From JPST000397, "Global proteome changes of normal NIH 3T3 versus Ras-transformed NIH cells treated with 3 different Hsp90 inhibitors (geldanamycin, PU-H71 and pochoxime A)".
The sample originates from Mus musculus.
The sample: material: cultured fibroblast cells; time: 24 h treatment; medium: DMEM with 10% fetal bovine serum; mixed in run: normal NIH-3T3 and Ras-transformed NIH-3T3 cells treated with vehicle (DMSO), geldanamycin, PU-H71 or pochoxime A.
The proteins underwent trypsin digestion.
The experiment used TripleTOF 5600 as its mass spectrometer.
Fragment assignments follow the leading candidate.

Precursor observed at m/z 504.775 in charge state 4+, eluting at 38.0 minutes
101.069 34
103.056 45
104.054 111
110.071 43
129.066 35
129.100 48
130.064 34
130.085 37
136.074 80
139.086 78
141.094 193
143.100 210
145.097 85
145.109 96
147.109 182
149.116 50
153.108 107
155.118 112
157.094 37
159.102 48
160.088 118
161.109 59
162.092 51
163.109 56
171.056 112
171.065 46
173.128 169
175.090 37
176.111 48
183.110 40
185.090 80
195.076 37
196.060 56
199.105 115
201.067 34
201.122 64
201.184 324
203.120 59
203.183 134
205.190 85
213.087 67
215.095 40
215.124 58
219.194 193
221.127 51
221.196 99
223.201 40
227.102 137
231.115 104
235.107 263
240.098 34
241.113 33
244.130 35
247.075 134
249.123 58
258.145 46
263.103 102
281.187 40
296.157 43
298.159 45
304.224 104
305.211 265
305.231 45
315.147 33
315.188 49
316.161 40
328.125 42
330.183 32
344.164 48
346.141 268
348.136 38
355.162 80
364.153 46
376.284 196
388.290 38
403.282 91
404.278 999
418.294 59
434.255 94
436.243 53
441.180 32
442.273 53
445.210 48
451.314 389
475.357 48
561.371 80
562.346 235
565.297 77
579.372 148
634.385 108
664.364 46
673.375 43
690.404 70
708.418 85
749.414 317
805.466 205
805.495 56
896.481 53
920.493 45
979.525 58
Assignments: 101.069 is imm. Q | 104.054 is imm. M | 305.211 is cleaved tag | 346.141 is internal VMD | 376.284 is a1 | 404.278 is b1 | 451.314 is y1 | 562.346 is y2-NH3 | 579.372 is y2 | 634.385 is b3 | 690.404 is y3-H2O | 708.418 is y3 | 749.414 is b4 | 805.466 is y4 | 896.481 is b5 | 920.493 is y5
Proposed peptides:
- [iTRAQ8plex]-VVMDFTVDPEQK[iTRAQ8plex] - 0.99
Theoretical neutral mass: 2015.0859 Da
Explained intensity: 36%
Backbone bonds with an ion: 9 of 11
From protein: Small ribosomal subunit protein mS39 (Ptcd3, Q14C51)
Residues: 649-660
Species: Mus musculus